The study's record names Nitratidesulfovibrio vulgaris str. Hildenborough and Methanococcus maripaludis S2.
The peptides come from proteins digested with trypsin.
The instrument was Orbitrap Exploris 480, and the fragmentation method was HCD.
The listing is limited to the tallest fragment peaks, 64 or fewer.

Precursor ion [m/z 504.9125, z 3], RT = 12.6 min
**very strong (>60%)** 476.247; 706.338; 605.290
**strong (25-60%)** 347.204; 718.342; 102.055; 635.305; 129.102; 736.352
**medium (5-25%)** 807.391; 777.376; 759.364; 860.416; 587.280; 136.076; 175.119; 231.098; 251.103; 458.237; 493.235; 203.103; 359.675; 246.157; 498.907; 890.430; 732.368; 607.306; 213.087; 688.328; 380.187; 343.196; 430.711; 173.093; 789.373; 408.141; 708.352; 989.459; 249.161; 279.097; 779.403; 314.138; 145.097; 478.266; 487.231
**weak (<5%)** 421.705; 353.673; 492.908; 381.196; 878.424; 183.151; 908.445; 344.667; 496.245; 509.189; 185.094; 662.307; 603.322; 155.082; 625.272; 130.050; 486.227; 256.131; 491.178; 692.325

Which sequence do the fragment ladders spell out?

A neutral mass of 1511.716 Da follows from the precursor at m/z 504.9125 with charge 3+.

y ions, from the C-terminus, starting at water plus a proton (19.018):
y1 175.119: +156.101 = R
y2 246.157: +71.038 = A
y3 347.204: +101.047 = T
y4 476.247: +129.043 = E
y5 605.290: +129.043 = E
y6 706.338: +101.048 = T
y7 777.376: +71.038 = A
y8 878.424: +101.048 = T
Whole peptide (MH+) minus the last y ion: 634.30 = an unassigned stretch

For the b series, read from the N-terminus and start from a proton (1.007):
b ion 343.196: +342.189 = possibly R + W (order not shown)
b ion 635.305: +292.109 = possibly E + Y (order not shown)
b ion 736.352: +101.047 = T
b ion 807.391: +71.039 = A
b ion 908.445: +101.054 = T

The steps fix <gap 342.189><gap 292.109>TATEETAR, where a mass stands for residues that they leave open.

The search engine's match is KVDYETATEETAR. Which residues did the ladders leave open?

342.189 = KVD (calculated 342.190)
292.109 = YE (calculated 292.106)
The peptide's calculated mass is 1511.710 Da.

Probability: 99%
Fragment ions: {"476.25": "y4", "706.34": "y6", "605.29": "y5", "347.20": "y3", "718.34": "b6-18", "102.06": "E immonium", "635.31": "b5", "736.35": "b6", "807.39": "b7", "777.38": "y7", "759.36": "y7-18", "860.42": "y8-18", "587.28": "y5-18", "136.08": "Y immonium", "175.12": "y1", "231.10": "int ET", "251.10": "int DY-28", "458.24": "y4-18", "203.10": "int ET-28", "359.68": "b6-18^2+", "246.16": "y2", "498.91": "precursor-18^3+", "890.43": "b8-18", "607.31": "a5", "213.09": "int ET-18", "688.33": "y6-18", "380.19": "y7-18^2+", "343.20": "b3", "430.71": "y8-18^2+", "173.09": "int TA", "789.37": "b7-18", "408.14": "int DYE", "989.46": "y9-18", "279.10": "int DY", "145.10": "int TA-28", "353.67": "y6^2+", "878.42": "y8", "908.45": "b8", "344.67": "y6-18^2+", "509.19": "int DYET", "155.08": "int TA-18"}